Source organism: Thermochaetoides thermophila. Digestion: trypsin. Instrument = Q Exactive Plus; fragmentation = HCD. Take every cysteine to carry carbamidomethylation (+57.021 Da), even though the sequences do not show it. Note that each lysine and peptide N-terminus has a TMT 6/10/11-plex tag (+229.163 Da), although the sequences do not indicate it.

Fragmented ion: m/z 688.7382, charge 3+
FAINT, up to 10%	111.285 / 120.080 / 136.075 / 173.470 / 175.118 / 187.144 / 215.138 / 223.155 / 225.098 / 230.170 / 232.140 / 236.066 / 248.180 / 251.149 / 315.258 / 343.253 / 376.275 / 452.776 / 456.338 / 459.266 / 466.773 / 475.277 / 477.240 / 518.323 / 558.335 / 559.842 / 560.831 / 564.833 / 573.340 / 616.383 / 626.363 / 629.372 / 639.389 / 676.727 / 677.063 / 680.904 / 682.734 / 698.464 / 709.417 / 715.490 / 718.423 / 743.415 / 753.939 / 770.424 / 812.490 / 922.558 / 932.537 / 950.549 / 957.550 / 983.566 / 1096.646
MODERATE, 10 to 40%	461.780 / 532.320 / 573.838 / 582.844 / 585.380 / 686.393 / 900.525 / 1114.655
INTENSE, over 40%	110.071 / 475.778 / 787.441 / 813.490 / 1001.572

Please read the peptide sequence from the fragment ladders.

Precursor (3+) at m/z 688.7382: neutral mass 2063.193 Da.

y series from the C-terminal end, starting value H2O + H+ (19.018):
y1 175.118: +156.100 = R
y2 232.140: +57.022 = G
y4 459.266: +227.126 = a gap (could be A + R, or L/I + N, or Q + V, in either order)
y5 558.335: +99.069 = V
y6 629.372: +71.037 = A
y7 686.393: +57.021 = G
y8 787.441: +101.048 = T
y9 900.525: +113.084 = L/I
y10 1001.572: +101.047 = T
y11 1114.655: +113.083 = L/I
Whole peptide (MH+) minus the last y ion: 949.55 = an open gap

b ions: N-terminus first, starting mass one proton (1.007):
b1 343.253: +342.246 = L/I with the terminal +229.16
b2 456.338: +113.085 = L/I
b3 585.380: +129.042 = E
b4 698.464: +113.084 = L/I
b5 813.490: +115.026 = D
b6 950.549: +137.059 = H

From these steps alone: LLELDHLTLTGAV[227.126]GR. L is written for L/I.

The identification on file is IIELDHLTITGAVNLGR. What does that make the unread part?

227.126 = NL (calculated 227.127)
Its calculated mass is 2063.194 Da, and the precursor gives 2063.193.

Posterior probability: 99%
Labelled peaks:
immonium H 110.071
y1 175.118
int. LT-CO 187.144
int. LT 215.138
int. HL-CO 223.155
intact tag 230.170
y2 232.140
int. HL 251.149
a1 315.258
b1 343.253
b2 456.338
y4 459.266
b6-H2O 2+ 466.773
b6 2+ 475.778
b7 2+ 532.320
y5 558.335
b8-H2O 2+ 573.838
b8 2+ 582.844
b3 585.380
y12 2+ 626.363
y6 629.372
b9 2+ 639.389
b10-H2O 2+ 680.904
prec-H2O 3+ 682.734
y7 686.393
b4 698.464
b11-H2O 2+ 709.417
b11 2+ 718.423
b12 2+ 753.939
y8 787.441
b5 813.490
y9 900.525
a6 922.558
b6-H2O 932.537
b6 950.549
y10-H2O 983.566
y10 1001.572
y11-H2O 1096.646
y11 1114.655